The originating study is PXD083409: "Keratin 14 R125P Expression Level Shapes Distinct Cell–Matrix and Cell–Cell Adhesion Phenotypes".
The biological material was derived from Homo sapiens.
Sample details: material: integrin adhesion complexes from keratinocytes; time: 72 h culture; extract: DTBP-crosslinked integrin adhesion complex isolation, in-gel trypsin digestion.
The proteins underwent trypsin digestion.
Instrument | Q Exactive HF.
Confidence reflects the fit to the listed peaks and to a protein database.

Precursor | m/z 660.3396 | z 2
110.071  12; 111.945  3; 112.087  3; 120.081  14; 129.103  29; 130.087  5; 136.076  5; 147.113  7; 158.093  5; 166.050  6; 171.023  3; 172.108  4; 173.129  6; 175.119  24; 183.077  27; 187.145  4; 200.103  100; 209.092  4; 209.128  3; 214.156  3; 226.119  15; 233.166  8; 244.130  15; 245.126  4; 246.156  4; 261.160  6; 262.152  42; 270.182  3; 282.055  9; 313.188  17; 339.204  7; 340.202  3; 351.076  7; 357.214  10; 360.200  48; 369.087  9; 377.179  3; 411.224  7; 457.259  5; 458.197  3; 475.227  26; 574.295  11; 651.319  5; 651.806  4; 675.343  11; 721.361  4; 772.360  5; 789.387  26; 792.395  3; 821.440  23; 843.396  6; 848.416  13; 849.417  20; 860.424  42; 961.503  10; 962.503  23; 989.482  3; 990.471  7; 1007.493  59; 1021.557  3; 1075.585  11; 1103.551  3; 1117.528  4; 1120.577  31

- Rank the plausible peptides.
  1) AQIFANTVDNAR [high, 99%]

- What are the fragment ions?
  200.103 b2, 1007.493 y9, 360.200 y3, 860.424 y8, 1120.577 y10, 183.077 b2-NH3, 789.387 y7, 475.227 y4, 175.119 y1, 313.188 b3, 120.081 imm F, 675.343 y6, 574.295 y5, 233.166 int. IF-CO, 990.471 y9-NH3, 843.396 y8-NH3, 261.160 int. IF, 772.360 y7-NH3, 158.093 y1-NH3, 172.108 a2, 246.156 y2, 112.087 imm R-NH3, 989.482 y9-H2O, 458.197 y4-NH3, 1103.551 y10-NH3

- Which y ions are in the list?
  y1, y2, y3, y4, y5, y6, y7, y8, y9 and y10.

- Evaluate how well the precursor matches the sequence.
  Taking 660.3388 as the calculated m/z, the error equals +1.3 ppm.

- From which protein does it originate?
  Keratin, type I cytoskeletal 18 (KRT18, P05783), residues 138 to 149.